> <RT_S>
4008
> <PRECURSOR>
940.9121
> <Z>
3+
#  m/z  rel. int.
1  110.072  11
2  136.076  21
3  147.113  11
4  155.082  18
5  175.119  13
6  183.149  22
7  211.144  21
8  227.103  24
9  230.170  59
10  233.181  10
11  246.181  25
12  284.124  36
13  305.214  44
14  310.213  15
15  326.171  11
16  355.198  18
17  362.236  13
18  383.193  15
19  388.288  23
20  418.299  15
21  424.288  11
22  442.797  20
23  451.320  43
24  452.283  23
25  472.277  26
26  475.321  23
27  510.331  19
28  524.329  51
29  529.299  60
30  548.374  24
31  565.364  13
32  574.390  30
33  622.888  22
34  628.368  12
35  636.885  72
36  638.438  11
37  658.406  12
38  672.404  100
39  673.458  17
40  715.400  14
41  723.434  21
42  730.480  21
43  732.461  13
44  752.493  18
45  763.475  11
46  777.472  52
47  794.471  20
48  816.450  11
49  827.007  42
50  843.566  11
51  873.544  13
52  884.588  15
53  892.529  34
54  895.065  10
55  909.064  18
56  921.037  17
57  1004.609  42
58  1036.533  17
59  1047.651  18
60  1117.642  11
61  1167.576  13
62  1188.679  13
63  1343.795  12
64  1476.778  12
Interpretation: [TMTpro]-GIVVGIK[TMTpro]LDQGGAPLAGTNK[TMTpro] (confidence 0.99)
Modifications: a TMTpro tag on the N-terminus, a TMTpro tag on K7 and a TMTpro tag on K20
Chemical formula: C108[13C]21H221N27[15N]6O35
Error: +3.2 ppm
Intensity explained: 24%
Cleavages seen: 14 of 19
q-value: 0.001
Protein: Fructose-bisphosphate aldolase B (Aldob, Q91Y97)
Location: 102-121
Species: Mus musculus
Observed mass: 2819.714 Da
Residues the ladder does not order: L8-D9, Q10-G12, P14-L15, G17-T18
Fragment assignments: 451.320 (y1+ +K[TMTpro]) | 565.364 (y2+ +N) | 723.434 (y4+ +GT) | 794.471 (y5+ +A) | 1004.609 (y7+ +PL) | 362.236 (b1+ +[TMTpro]-G) | 475.321 (b2+ +I) | 574.390 (b3+ +V) | 673.458 (b4+ +V) | 730.480 (b5+ +G) | 843.566 (b6+ +I) | 638.438 (b7++ +K[TMTpro]) | 752.493 (b9++ +LD) | 873.544 (b12++ +QGG) | 909.064 (b13++ +A) | 305.214 (whole tag)

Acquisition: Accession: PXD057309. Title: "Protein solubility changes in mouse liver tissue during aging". The sample analysed here came from Mus musculus. Liver fractions run on short gels, in-gel trypsin digestion, TMT 18-plex labelling, pooled, basic pH reverse-phase offline fractionation, nano C18 acidic LC-MS/MS (90 min) in data-dependent HCD mode. Sample conditions: run type: fraction series; material: liver; fraction: 15. Digestion enzyme: trypsin. Instrument: Orbitrap Exploris 480; fragmentation: HCD.